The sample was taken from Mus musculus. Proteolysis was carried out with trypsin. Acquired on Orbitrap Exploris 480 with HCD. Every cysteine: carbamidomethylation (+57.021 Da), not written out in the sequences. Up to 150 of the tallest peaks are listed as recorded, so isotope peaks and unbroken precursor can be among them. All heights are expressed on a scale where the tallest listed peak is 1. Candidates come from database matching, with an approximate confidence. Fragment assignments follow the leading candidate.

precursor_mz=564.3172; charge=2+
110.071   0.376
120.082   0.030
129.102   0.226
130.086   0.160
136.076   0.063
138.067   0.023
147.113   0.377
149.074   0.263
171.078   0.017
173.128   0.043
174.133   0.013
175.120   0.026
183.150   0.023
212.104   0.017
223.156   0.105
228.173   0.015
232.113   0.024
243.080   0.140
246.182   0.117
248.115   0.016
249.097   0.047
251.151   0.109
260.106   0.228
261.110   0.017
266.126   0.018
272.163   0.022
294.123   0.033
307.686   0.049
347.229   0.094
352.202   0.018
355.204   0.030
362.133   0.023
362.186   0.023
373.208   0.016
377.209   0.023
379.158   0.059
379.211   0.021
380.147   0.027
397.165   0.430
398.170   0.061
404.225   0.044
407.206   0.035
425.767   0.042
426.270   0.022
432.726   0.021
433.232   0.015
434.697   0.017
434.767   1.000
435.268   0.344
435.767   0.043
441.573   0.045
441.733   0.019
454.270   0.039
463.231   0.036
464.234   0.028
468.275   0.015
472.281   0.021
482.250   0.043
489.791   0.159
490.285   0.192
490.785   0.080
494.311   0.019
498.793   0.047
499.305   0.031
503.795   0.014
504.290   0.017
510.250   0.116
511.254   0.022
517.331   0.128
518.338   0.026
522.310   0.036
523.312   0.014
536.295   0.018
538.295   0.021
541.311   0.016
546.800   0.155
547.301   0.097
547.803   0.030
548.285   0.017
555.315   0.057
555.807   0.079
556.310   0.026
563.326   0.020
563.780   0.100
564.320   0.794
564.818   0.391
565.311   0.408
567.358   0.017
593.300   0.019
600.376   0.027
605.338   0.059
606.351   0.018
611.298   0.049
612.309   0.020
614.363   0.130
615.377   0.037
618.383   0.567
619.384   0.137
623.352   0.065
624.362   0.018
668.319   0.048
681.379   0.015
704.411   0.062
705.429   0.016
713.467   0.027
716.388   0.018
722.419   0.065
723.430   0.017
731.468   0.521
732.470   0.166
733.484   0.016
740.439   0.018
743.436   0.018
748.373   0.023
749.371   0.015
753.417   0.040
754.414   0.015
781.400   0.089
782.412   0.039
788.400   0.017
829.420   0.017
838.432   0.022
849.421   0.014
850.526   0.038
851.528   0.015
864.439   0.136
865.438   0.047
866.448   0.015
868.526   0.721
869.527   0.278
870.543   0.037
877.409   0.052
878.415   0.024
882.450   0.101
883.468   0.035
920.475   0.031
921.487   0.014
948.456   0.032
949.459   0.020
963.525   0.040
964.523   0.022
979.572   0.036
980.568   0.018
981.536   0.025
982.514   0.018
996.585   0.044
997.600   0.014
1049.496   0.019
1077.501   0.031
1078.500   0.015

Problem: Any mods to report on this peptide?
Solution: No, none.

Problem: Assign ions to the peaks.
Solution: y1 at 147.113 | y2 at 246.182 | y3 at 347.229 | y5 at 517.331 | y6 at 618.383 | y7 at 731.468 | y8 at 868.526 | y8²⁺ at 434.767 | y9 at 996.585 | y9²⁺ at 498.793 | b2 at 260.106 | b3 at 397.165 | b4 at 510.250 | b5 at 611.298 | b6 at 668.319 | b7 at 781.400 | b8 at 882.450 | b8²⁺ at 441.733 | y1-H2O at 129.102 | y1-NH3 at 130.086 | y6-H2O at 600.376 | y9-H2O²⁺ at 489.791 | y9-NH3²⁺ at 490.285 | b2-NH3 at 243.080 | b3-H2O at 379.158 | b8-H2O at 864.439 | b8-H2O²⁺ at 432.726 | a2 at 232.113 | precursor-H2O²⁺ at 555.315 | precursor-NH3²⁺ at 555.807 | precursor²⁺ at 564.320 | internal-HI-CO at 223.156 | internal-HI at 251.151 | internal-QH at 266.126 | internal-ITG at 272.163 | internal-TGLT at 373.208 | internal-QHI at 379.211 | immonium H at 110.071 | b2+i at 261.110 | b3+i at 398.170 | y8²⁺+i at 435.268 | y8²⁺+2i at 435.767 | y9-NH3²⁺+i at 490.785 | b4+i at 511.254 | y5+i at 518.338 | precursor-NH3²⁺+i at 556.310 | precursor²⁺+i at 564.818 | y6+i at 619.384 | y7+i at 732.470 | b8-H2O+i at 865.438 | b8-H2O+2i at 866.448 | y8+i at 869.527

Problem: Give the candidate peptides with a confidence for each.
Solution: MQHITGLTVK, 99%

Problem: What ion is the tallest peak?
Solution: m/z 434.767 represents y8²⁺, namely the last 8 residues (HITGLTVK), charge 2+.

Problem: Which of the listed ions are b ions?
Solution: b2, b3, b4, b5, b6, b7 and b8.

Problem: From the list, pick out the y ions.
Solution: y1, y2, y3, y5, y6, y7, y8 and y9.